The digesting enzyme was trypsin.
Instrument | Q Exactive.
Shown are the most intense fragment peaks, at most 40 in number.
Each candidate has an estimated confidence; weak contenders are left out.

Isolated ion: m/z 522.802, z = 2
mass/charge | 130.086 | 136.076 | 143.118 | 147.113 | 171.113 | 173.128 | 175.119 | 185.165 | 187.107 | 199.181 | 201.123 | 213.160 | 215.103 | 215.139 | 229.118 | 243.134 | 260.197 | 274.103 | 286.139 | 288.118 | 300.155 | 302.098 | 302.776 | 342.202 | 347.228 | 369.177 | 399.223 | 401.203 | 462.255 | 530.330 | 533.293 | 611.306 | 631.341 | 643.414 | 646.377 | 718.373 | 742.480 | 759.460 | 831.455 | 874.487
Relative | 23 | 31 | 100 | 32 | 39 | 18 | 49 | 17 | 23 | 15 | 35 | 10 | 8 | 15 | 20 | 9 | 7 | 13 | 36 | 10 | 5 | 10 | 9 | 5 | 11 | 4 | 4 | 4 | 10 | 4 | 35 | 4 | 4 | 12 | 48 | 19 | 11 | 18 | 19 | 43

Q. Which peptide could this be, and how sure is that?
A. GLN[+0.9840]LLADTVK
Match confidence: 0.99

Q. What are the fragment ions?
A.
y1: 147.113
y3: 347.228
y4: 462.255
y5: 533.293
y6: 646.377
y7: 759.460
y8: 874.487
b2: 171.113
b3: 286.139
b4: 399.223
y1-NH3: 130.086
a2: 143.118
int TV-CO: 173.128
int TV: 201.123
int LN[+0.9840]: 229.118
int ADT: 288.118
int LAD: 300.155
int LN[+0.9840]L: 342.202
int LADT: 401.203

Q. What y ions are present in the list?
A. y1, y3, y4, y5, y6, y7 and y8.

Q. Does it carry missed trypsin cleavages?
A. No site was missed.

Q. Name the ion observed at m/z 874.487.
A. It is y8 at m/z 874.487: the last 8 residues (NLLADTVK), charge 1+.